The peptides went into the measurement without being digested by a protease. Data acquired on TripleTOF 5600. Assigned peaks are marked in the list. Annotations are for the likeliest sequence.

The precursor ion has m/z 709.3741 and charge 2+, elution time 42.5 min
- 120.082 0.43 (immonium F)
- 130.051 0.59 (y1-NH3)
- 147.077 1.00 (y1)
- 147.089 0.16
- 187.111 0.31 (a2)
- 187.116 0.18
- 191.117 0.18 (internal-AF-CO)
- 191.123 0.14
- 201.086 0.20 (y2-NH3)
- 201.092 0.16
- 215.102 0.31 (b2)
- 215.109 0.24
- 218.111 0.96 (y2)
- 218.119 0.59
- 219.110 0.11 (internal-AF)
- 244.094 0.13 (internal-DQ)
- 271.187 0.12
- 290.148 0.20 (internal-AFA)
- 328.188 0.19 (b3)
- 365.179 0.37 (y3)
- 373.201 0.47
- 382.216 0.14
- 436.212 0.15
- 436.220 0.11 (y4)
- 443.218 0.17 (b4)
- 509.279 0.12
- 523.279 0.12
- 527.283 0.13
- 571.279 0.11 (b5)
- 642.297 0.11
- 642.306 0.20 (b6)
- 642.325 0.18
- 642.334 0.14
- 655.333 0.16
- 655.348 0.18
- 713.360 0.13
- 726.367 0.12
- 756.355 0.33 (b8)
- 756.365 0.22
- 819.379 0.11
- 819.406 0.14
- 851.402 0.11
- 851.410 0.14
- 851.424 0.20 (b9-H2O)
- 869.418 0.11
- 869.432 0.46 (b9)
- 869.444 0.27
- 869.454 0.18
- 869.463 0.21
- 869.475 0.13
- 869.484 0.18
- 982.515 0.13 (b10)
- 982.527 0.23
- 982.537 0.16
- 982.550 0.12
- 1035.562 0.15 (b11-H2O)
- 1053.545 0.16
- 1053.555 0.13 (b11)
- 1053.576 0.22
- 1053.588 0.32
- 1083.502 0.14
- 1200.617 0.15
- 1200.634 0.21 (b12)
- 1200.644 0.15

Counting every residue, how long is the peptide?
Number of residues: 14.

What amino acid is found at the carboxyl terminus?
Glutamine, Q.

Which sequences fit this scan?
DVLDQAGGLIAFAQ 99%

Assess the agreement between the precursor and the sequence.
The theoretical m/z is 709.3697, which gives an error of +6.2 ppm.

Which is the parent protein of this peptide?
Ceramide glucosyltransferase (UGCG, Q16739), residues 218 to 231.